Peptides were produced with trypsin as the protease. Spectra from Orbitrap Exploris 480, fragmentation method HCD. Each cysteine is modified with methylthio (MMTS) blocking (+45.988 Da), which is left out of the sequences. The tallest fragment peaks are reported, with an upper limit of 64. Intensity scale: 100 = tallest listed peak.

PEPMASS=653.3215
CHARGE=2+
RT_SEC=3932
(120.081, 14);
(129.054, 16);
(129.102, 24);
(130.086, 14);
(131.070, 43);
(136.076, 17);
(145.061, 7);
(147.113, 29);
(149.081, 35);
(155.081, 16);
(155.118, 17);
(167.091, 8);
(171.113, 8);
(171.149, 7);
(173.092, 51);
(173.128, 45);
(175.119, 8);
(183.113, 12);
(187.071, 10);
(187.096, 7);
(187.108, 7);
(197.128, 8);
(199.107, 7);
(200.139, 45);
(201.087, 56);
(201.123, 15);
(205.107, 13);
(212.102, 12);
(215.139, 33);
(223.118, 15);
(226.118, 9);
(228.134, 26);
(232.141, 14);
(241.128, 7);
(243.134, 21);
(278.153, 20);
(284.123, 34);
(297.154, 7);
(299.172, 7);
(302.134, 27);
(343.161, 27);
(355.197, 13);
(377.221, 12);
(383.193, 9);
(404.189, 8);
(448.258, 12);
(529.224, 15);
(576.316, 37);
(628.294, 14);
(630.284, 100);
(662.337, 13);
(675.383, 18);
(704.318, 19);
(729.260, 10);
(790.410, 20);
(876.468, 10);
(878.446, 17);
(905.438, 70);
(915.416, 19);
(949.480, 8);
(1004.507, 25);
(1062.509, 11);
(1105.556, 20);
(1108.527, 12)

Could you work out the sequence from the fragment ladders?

The precursor has m/z 653.3215 and charge 2+, which gives a neutral mass of 1304.628 Da.

y fragments, read from the C-terminus, starting with one water and one proton (19.018):
y1 147.113: +128.095 = K
y2 278.153: +131.040 = M
y3 377.221: +99.068 = V
y4 448.258: +71.037 = A
y(n) 576.316: +128.058 = a gap, perhaps Q, or A + G
y(n) 675.383: +99.067 = V
y(n) 790.410: +115.027 = D
y(n) 905.438: +115.028 = D
y(n) 1004.507: +99.069 = V
y(n) 1105.556: +101.049 = T
MH+ minus the last y ion: 200.08 = a gap, perhaps A + E

b series from the N-terminal end, starting value H+ (1.007):
b2 201.087: +200.080 = a gap, perhaps A + E
b3 302.134: +101.047 = T

Reading, N- to C-terminus: (200.080 Da)TVDDV(128.058 Da)AVMK (unresolved stretches are given as masses).

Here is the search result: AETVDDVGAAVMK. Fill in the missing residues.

- AE: calculated 200.080, observed 200.080
- GA: calculated 128.059, observed 128.058
Peptide mass: 1304.628 Da (calculated).

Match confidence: very strong, 99%
Ion assignments: y1 = 147.113, y2 = 278.153, y3 = 377.221, y4 = 448.258, y6 = 576.316, y7 = 675.383, y8 = 790.410, y9 = 905.438, y10 = 1004.507, y11 = 1105.556, b2 = 201.087, b3 = 302.134, y1-H2O = 129.102, y1-NH3 = 130.086, b3-H2O = 284.123, b4-H2O = 383.193, a2 = 173.092, int. VGA = 228.134, int. VGAA = 299.172, int. DVGA = 343.161